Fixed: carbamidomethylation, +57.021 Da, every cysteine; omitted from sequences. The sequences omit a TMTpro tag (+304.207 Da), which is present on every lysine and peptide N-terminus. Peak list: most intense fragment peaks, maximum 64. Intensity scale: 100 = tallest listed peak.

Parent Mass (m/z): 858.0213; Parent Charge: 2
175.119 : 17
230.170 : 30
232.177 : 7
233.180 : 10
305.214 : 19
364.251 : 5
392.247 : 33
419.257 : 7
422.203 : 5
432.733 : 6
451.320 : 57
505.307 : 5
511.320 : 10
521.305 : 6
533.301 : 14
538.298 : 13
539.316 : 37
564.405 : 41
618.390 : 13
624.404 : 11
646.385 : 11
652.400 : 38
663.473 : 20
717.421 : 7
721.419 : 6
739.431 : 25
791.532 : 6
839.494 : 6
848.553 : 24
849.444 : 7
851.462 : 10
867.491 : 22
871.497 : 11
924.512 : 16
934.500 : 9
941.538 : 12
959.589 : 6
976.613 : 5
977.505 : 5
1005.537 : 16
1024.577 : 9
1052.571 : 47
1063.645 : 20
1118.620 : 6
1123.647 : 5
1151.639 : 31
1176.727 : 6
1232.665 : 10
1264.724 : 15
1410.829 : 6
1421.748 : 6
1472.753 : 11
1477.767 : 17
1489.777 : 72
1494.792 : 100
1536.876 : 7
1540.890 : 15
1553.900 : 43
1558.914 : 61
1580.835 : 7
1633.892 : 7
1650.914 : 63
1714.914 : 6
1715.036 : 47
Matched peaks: 451.320 is y1+; 564.405 is y2+; 663.473 is y3+; 791.532 is y4+; 848.553 is y5+; 976.613 is y6+; 1063.645 is y7+; 1176.727 is y8+; 392.247 is b1+; 539.316 is b2+; 652.400 is b3+; 739.431 is b4+; 867.491 is b5+; 924.512 is b6+; 1052.571 is b7+; 1151.639 is b8+; 1264.724 is b9+; 959.589 is y6-NH3+; 521.305 is b2-H2O+; 721.419 is b4-H2O+; 364.251 is a1+; 511.320 is a2+; 624.404 is a3+; 839.494 is a5+; 1024.577 is a7+; 1123.647 is a8+; 1715.036 is parent+; 305.214 is intact tag
Call: SFLSQGQVLK (almost certain, 99%)
PTMs: only the fixed ones
Formula: C66[13C]14H133N15[15N]4O21
Calculated mass: 1714.0275 Da
Precursor error: +0.3 ppm
Intensity explained: 47%
Bond coverage: 9 of 9
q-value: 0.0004
Taxon: Homo sapiens
Stretches of unproven order: none

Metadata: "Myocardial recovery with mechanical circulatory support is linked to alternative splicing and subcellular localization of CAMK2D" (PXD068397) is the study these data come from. The material is from Homo sapiens. Digestion: trypsin. The mass spectrometer was Q Exactive HF-X. These are deconvoluted peaks, so an ion of higher charge, the precursor included, can appear at its 1+ m/z.